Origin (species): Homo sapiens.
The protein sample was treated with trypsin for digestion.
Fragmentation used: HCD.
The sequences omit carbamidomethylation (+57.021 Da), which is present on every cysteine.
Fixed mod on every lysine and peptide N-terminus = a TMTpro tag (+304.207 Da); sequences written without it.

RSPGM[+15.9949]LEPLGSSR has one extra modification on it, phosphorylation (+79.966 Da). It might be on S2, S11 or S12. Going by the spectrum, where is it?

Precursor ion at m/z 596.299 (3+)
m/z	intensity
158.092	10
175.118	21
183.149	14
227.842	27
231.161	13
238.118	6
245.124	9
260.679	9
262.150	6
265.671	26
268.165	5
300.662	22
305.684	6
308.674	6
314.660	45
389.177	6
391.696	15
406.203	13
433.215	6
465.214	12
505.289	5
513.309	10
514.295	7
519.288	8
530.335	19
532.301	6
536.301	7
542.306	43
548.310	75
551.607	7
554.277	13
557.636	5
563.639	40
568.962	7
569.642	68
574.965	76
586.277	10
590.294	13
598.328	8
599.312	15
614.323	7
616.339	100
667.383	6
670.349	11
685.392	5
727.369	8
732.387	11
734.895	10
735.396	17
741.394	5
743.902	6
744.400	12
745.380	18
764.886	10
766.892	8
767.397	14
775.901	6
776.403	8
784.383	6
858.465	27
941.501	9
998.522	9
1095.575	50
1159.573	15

Judged by b(2)++ at 314.660, y(6) at 616.339 and y(8) at 858.465, the fit is to S2 and not to S11. The ion evidence from b(2)++ at 314.660, y(6) at 616.339 and y(8) at 858.465 matches a modified S2 and not a modification on S12. The modification lies on S2, hence RS[+79.9663]PGM[+15.9949]LEPLGSSR.

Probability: 0.99
Explained peaks:
y(1)-NH3: 158.092
y(1): 175.118
b(1)++: 231.161
y(2)-NH3: 245.124
y(2): 262.150
b(2)-H3PO4++: 265.671
internal PLG: 268.165
y(6)++: 308.674
b(2)++: 314.660
y(4)-NH3: 389.177
b(4)++: 391.696
y(4): 406.203
b(5)++: 465.214
y(5): 519.288
b(2)-H3PO4: 530.335
precursor-H3PO4+++: 563.639
precursor-CH4SO+++: 574.965
b(7)++: 586.277
precursor-H2O+++: 590.294
y(6)-H2O: 598.328
y(6)-NH3: 599.312
y(6): 616.339
y(7)-H2O: 727.369
y(7): 745.380
y(8): 858.465
y(9)-CH4SO: 941.501
y(10)-CH4SO: 998.522
y(11)-CH4SO: 1095.575
y(11): 1159.573